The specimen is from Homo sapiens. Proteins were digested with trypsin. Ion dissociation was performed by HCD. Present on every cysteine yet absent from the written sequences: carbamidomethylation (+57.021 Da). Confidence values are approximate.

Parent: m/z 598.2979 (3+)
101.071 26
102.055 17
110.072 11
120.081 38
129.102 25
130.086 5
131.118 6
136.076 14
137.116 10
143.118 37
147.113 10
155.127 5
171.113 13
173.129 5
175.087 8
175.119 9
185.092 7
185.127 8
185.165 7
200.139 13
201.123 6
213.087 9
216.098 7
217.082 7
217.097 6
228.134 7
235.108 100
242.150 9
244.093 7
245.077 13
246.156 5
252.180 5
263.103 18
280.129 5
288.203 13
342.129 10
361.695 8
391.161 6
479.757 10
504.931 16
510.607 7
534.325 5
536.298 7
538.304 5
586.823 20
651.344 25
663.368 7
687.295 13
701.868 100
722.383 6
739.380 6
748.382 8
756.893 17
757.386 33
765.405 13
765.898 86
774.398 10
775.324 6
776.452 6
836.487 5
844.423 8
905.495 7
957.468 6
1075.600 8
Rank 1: DFQTETIRQEQELR
Est. probability: 0.99
Close rivals: -
Modified residues: none; Calculated monoisotopic mass: 1791.8751 Da; Matched intensity: 55%; Bond coverage: 8 of 13; From protein: UBX domain-containing protein 7 (UBXN7, O94888); Protein positions: 113-126; Taxon: Homo sapiens
Fragment assignments:
- Imm-Q, 101.07
- Imm-E, 102.06
- Imm-F, 120.08
- y1, 175.12
- a2, 235.11
- b2, 263.10
- y2, 288.20
- b3, 391.16
- y7^2+, 479.76
- y8^2+, 536.30
- y9^2+, 586.82
- y10^2+, 651.34
- y11^2+, 701.87
- y12-H2O^2+, 756.89
- y12-NH3^2+, 757.39
- y12^2+, 765.90